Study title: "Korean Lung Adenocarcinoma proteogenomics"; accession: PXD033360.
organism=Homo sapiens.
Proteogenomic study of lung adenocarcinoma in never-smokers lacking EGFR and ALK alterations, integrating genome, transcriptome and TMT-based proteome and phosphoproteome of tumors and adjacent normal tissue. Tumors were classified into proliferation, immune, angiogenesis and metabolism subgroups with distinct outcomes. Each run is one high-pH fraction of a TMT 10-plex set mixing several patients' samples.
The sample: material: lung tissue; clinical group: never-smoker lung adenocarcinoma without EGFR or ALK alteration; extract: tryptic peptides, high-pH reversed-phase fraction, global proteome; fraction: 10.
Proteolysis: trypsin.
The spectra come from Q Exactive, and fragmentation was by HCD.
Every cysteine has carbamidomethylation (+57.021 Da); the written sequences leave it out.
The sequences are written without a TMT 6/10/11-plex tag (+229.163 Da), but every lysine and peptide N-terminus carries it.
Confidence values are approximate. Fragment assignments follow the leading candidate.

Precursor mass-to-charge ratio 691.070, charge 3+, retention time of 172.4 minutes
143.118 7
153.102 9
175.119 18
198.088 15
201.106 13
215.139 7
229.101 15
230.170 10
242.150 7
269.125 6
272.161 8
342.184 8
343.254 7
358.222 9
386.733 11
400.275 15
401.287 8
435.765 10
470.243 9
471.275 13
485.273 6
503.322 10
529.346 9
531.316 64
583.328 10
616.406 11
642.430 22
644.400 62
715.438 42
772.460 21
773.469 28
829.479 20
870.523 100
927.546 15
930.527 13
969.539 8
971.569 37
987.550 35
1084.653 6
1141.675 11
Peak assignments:
mz,ion
175.119,y1 +R
401.287,y3 +LI
529.346,y4 +Q
642.430,y5 +L
773.469,y6 +M
870.523,y7 +P
435.765,y7++
971.569,y8 +T
1084.653,y9 +I
1141.675,y10 +G
343.254,b1 +L
400.275,b2 +G
531.316,b3 +M
644.400,b4 +I
715.438,b5 +A
772.460,b6 +G
829.479,b7 +G
930.527,b8 +T
987.550,b9 +G
969.539,b9-H2O
503.322,a3
616.406,a4
201.106,int. PM-CO
215.139,int. IT
229.101,int. PM
242.150,int. LQ
272.161,int. TGI
342.184,int. PML
470.243,int. PMLQ
583.328,int. PMLQL
230.170,tag ion
Assignment: LGMIAGGTGITPMLQLIR
Conf.: 99%
Calculated mass: 2070.1896 Da; Matched intensity: 88%; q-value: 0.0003; Measured neutral mass: 2070.188 Da; Residues whose order the peaks leave open: none